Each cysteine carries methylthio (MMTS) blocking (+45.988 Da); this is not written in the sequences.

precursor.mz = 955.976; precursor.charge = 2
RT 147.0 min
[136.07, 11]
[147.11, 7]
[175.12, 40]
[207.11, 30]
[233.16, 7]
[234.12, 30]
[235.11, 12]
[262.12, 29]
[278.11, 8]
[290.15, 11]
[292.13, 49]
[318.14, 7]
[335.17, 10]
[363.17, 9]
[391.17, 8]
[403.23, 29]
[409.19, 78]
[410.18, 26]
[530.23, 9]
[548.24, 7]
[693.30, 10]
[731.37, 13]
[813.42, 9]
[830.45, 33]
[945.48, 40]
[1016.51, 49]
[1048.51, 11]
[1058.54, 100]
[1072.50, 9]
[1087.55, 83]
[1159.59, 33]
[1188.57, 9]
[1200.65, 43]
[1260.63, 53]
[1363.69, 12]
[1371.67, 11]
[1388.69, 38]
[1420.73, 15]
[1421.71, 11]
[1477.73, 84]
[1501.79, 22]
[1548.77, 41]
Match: SFGAAGGYIAADQWIIDR
Match probability: 0.99
Formula: C87H127N23O26
Theoretical neutral mass: 1909.9323 Da
Matched intensity: 56%
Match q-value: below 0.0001
Protein match: Serine palmitoyltransferase 2 (LCB2, P40970)
Protein positions: 367-384
Organism: Saccharomyces cerevisiae
Measured neutral mass: 1909.937 Da
Order not shown by the fragments: S1-F2, Q13-I15
Peak identities: 1477.73 = y13, 1087.55 = y9, 1016.51 = y8, 292.13 = b3, 1200.65 = y10, 1548.77 = y14, 175.12 = y1, 945.48 = y7, 830.45 = y6, 207.11 = a2, 403.23 = y3, 1420.73 = y12, 235.11 = b2, 1363.69 = y11, 290.15 = y2, 136.07 = imm. Y, 693.30 = b8-18, 335.17 = a4, 363.17 = b4, 813.42 = y6-17, 530.23 = b7-18, 278.11 = internal GGY, 548.24 = b7
Likely also present: NFFLQTTPETLESNLR, 2+, precursor 955.48. Ions: 262.12 = b2, 409.19 = b3, 1058.54 = y9, 1159.59 = y10, 1260.63 = y11, 1388.69 = y12, 1501.79 = y13

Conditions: Source species: Saccharomyces cerevisiae. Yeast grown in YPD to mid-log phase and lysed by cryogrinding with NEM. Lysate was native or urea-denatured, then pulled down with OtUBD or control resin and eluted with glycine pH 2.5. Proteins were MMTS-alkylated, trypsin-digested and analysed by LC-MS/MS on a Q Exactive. Sample conditions: material: whole cell lysate, affinity pulldown eluate; medium: YPD; time: mid-exponential phase. The enzyme used for digestion was trypsin. The mass spectrometer was Q Exactive.